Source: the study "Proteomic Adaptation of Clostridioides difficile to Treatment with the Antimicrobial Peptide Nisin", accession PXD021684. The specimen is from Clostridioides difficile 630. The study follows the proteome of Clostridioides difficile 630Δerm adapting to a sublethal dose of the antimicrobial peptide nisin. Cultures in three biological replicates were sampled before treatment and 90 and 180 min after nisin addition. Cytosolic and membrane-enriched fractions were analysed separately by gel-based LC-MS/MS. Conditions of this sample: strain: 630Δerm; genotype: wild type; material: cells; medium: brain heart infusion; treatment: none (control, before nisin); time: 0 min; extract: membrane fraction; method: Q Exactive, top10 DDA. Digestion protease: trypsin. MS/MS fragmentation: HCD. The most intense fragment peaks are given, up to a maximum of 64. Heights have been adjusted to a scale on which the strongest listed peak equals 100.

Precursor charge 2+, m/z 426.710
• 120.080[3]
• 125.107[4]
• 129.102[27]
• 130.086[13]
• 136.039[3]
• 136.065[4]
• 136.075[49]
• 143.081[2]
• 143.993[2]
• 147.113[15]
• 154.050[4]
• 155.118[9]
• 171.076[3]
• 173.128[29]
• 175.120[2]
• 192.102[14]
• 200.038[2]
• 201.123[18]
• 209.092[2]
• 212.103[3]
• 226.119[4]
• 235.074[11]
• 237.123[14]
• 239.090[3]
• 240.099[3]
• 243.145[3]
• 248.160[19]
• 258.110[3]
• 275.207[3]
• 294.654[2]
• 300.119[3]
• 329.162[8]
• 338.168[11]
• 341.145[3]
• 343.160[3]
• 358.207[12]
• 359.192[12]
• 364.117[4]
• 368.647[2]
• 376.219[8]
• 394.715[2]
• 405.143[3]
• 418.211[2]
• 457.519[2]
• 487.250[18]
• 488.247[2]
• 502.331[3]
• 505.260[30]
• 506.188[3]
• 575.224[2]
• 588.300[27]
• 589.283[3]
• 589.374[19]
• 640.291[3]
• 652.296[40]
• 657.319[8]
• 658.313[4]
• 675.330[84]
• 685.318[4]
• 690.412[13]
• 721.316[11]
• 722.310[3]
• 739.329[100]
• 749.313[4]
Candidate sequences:
* LSM[+15.9949]EQTK, high
Chemical formula: C34H61N9O14S
Calculated mass: 851.4059 Da
Share of listed intensity explained: 67%
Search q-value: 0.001
Protein match: Membrane protein (CD630_27310, Q183G7)
Residues: 100-106
Taxon: Clostridioides difficile
Precursor neutral mass: 851.405 Da
Ion assignments: 739.329 = y6 | 675.330 = y6-CH4SO | 652.296 = y5 | 505.260 = y4 | 173.128 = a2 | 588.300 = y5-CH4SO | 129.102 = y1-H2O | 248.160 = y2 | 201.123 = b2 | 487.250 = y4-H2O | 147.113 = y1 | 130.086 = y1-NH3 | 359.192 = y3-NH3 | 358.207 = y3-H2O | 721.316 = y6-H2O | 235.074 = internal SM[+15.9949] | 376.219 = y3 | 364.117 = internal SM[+15.9949]E | 506.188 = internal M[+15.9949]EQT | 258.110 = internal EQ | 405.143 = internal M[+15.9949]EQ | 240.099 = internal EQ-H2O